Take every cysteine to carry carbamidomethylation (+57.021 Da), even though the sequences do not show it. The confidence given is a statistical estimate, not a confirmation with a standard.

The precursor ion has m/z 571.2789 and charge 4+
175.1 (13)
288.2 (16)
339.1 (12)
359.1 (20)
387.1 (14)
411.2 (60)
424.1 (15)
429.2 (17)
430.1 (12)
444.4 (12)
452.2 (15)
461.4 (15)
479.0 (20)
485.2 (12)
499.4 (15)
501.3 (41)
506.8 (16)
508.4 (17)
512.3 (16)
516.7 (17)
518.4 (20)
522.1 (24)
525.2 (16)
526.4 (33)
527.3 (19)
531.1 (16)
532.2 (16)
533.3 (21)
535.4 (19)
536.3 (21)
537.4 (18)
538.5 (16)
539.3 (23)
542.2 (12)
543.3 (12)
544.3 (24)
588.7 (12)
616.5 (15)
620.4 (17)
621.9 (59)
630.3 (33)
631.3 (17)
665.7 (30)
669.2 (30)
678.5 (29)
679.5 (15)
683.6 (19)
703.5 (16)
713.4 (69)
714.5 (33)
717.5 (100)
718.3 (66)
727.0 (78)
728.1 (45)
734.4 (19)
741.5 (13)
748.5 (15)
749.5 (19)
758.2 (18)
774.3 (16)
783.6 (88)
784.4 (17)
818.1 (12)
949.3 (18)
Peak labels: 717.5 [y6]; 783.6 [b14²⁺]; 727.0 [b13²⁺]; 501.3 [y4]; 630.3 [y5]; 665.7 [b18³⁺]; 669.2 [b6]; 683.6 [b12²⁺]; 758.2 [y13²⁺]; 631.3 [y5 M+1]; 288.2 [y2]; 387.1 [y3]; 175.1 [y1]; 818.1 [b15-H2O²⁺]
Suggested sequence: HCGQDAVQRPSESLSENVLR
Posterior probability: 0.99
Modified residues: only the fixed ones; Theoretical neutral mass: 2281.0869 Da; Error: -0.2 ppm; Intensity explained: 32%; Bond coverage: 10 of 19; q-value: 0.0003; Protein match: Uncharacterized protein (TCDM_05355, V5BJ36); Protein positions: 189-208; Protein's organism: Trypanosoma cruzi; Residues the ladder does not order: H1-A6, Q8-E12

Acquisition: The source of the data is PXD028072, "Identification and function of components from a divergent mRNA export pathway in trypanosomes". Source species: Trypanosoma cruzi Dm28c. Sample details: strain: Dm28c; genotype: wild type. Protease: trypsin. The spectra were recorded on LTQ Orbitrap XL ETD. Fragment masses are of low resolution, good to about 0.5 m/z.